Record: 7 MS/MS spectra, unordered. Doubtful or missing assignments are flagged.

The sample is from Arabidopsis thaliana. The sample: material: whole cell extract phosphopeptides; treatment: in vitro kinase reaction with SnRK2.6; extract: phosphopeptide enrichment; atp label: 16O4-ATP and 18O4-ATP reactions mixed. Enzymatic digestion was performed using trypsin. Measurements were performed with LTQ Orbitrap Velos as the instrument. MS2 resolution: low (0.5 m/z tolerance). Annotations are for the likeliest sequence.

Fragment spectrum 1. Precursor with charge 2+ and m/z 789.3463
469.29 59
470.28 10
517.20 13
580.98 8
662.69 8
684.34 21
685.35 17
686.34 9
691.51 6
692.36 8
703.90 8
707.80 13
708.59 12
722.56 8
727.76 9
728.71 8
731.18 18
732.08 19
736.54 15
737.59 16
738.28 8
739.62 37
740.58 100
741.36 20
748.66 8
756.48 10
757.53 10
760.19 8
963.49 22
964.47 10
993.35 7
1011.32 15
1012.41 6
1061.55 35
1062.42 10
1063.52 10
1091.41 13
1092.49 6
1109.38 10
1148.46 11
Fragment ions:
m/z 469.29: y4
m/z 470.28: y4 M+1
m/z 517.20: b5
m/z 732.08: y14^2
m/z 740.58: precursor-H3PO4^2
m/z 963.49: y10-H3PO4
m/z 964.47: y9
m/z 1061.55: y10
m/z 1062.42: y10 M+1
m/z 1091.41: b11-H2O
m/z 1109.38: b11
m/z 1148.46: y11
Candidate: DGEQSPGGS(+79.97)LTPPQK (confidence 75%); else DGEQSPGGSLT(+79.97)PPQK (confidence 15%)
The doubt is over which residue is modified.

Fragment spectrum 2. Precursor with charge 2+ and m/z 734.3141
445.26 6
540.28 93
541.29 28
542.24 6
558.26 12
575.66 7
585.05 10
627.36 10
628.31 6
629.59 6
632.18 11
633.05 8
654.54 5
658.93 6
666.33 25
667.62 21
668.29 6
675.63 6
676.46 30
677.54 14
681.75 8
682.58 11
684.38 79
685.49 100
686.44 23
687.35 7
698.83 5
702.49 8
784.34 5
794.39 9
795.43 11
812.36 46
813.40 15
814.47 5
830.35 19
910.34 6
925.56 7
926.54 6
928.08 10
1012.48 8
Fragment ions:
m/z 445.26: b5-H3PO4
m/z 540.28: y6
m/z 541.29: y6 M+1
m/z 558.26: b6-H3PO4
m/z 585.05: y13-H3PO4^2
m/z 627.36: y7
m/z 666.33: y8-H2O
m/z 684.38: y8
m/z 685.49: precursor-H3PO4^2
m/z 784.34: b7
m/z 794.39: y9-H2O
m/z 795.43: y9-NH3
m/z 812.36: y9
m/z 813.40: y9 M+1
m/z 830.35: b9-H3PO4
m/z 910.34: b9-H2O
m/z 925.56: y10
m/z 1012.48: y11
Candidate: SNS(+79.97)SSIQGSPGGPGR (confidence 45%); else S(+79.97)NSSSIQGSPGGPGR (confidence 25%); else SNSS(+79.97)SIQGSPGGPGR (confidence 25%)
The doubt is over which residue is modified.

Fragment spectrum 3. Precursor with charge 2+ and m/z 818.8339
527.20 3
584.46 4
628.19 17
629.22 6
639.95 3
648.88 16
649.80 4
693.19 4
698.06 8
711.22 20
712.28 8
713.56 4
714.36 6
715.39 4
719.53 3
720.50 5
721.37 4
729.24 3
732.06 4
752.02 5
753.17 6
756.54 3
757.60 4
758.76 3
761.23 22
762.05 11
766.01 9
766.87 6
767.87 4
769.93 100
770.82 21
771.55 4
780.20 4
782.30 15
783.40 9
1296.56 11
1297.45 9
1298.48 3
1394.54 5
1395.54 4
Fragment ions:
m/z 584.46: b6-NH3
m/z 648.88: y14-H3PO4^2
m/z 769.93: precursor-H3PO4^2
m/z 782.30: y8
m/z 783.40: y8 M+1
m/z 1296.56: y14-H3PO4
m/z 1394.54: y14
m/z 1395.54: y14 M+1
Candidate: NKPGGFSS(+79.97)MGSMGSGR (confidence 55%); else NKPGGFS(+79.97)SMGSMGSGR (confidence 20%); else NKPGGFSSMGS(+79.97)MGSGR (confidence 10%); else NKPGGFSSMGSMGS(+79.97)GR (confidence 5%)
The doubt is over which residue is modified.

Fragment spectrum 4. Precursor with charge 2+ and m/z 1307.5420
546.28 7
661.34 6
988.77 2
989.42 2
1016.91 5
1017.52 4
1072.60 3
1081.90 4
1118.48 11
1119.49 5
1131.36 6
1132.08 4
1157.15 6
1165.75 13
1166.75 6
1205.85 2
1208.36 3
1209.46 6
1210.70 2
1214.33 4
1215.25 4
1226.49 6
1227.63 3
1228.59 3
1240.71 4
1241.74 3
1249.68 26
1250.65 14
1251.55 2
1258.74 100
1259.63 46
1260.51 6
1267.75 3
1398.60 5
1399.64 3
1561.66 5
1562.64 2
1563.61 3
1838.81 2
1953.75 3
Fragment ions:
m/z 546.28: y6
m/z 661.34: y7
m/z 989.42: y10
m/z 1016.91: y20^2
m/z 1072.60: y21-H2O^2
m/z 1118.48: y11
m/z 1119.49: y11 M+1
m/z 1165.75: y23-H3PO4^2
m/z 1209.46: b11
m/z 1226.49: b12-H3PO4
m/z 1227.63: b12-H3PO4 M+1
m/z 1258.74: precursor-H3PO4^2
m/z 1398.60: b14-H3PO4
m/z 1399.64: b14-H3PO4 M+1
m/z 1561.66: y15
m/z 1562.64: y15 M+1
m/z 1838.81: b17
m/z 1953.75: b18
Candidate: ADS(+79.97)VEGTVVDRDGDEVNDDSAGPSK (confidence 95%)
Molecular formula: C100H161N30O50P
Precursor error: -0.8 ppm
Cleavages seen: 8 of 24
Order not shown by the fragments: A1-E5, G6-D10, D12-D14, V16-N17, S20-K25

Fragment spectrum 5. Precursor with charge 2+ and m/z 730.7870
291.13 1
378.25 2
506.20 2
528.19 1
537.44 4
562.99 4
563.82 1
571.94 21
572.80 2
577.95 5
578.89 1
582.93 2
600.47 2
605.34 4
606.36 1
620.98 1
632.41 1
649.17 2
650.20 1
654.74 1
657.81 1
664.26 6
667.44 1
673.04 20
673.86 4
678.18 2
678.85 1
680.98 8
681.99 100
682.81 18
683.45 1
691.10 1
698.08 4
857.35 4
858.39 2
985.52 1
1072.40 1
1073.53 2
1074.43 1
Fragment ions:
m/z 506.20: b5-H3PO4
m/z 571.94: y11-H3PO4^2
m/z 600.47: y12-H3PO4^2
m/z 605.34: y6
m/z 606.36: y6 M+1
m/z 681.99: precursor-H3PO4^2
m/z 857.35: y8
m/z 858.39: y8 M+1
m/z 985.52: b9-H3PO4
m/z 1072.40: b10-H3PO4
Candidate: YGS(+79.97)TDHDNLSSGK (confidence 75%); else YGST(+79.97)DHDNLSSGK (confidence 20%)
The doubt is over which residue is modified.

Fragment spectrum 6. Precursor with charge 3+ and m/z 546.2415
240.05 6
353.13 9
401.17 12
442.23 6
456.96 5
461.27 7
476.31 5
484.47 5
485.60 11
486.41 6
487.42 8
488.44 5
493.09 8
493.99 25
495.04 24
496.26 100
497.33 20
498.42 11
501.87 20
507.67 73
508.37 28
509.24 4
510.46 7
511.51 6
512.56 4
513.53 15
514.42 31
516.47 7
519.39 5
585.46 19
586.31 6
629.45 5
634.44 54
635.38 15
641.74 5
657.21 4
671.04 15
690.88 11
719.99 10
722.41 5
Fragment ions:
m/z 240.05: b2-NH3
m/z 353.13: b3-NH3
m/z 401.17: y3
m/z 496.26: b10-H3PO4^2
m/z 501.87: b9^2
m/z 513.53: precursor-H3PO4^3
m/z 585.46: y11-H3PO4^2 or y10^2
m/z 634.44: y11^2
m/z 641.74: y12-H3PO4^2
m/z 690.88: y12^2
m/z 722.41: y6
Candidate: QQLPSHGS(+79.97)SSFPER (confidence 75%); else QQLPS(+79.97)HGSSSFPER (confidence 15%); else QQLPSHGSS(+79.97)SFPER (confidence 5%)
The doubt is over which residue is modified.

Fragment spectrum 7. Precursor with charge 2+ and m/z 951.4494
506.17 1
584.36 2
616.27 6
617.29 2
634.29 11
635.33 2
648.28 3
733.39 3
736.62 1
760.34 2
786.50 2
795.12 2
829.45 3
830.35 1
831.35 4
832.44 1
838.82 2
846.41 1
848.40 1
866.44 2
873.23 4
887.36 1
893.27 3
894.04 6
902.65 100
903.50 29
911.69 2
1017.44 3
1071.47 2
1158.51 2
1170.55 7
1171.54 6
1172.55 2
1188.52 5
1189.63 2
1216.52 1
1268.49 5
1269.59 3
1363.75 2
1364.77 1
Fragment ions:
m/z 616.27: y6-H2O
m/z 634.29: y6
m/z 635.33: b6-H3PO4
m/z 795.12: y15-H3PO4^2
m/z 829.45: b16-H3PO4^2
m/z 902.65: precursor-H3PO4^2
m/z 1071.47: b10-H3PO4
m/z 1170.55: b11-H3PO4
m/z 1171.54: b11-H3PO4 M+1
m/z 1268.49: b11
m/z 1269.59: b11 M+1
m/z 1363.75: y13
m/z 1364.77: y13 M+1
Candidate: SQS(+79.97)RPPAHEVVPGEGFK (confidence 65%); else S(+79.97)QSRPPAHEVVPGEGFK (confidence 35%)
The doubt is over which residue is modified.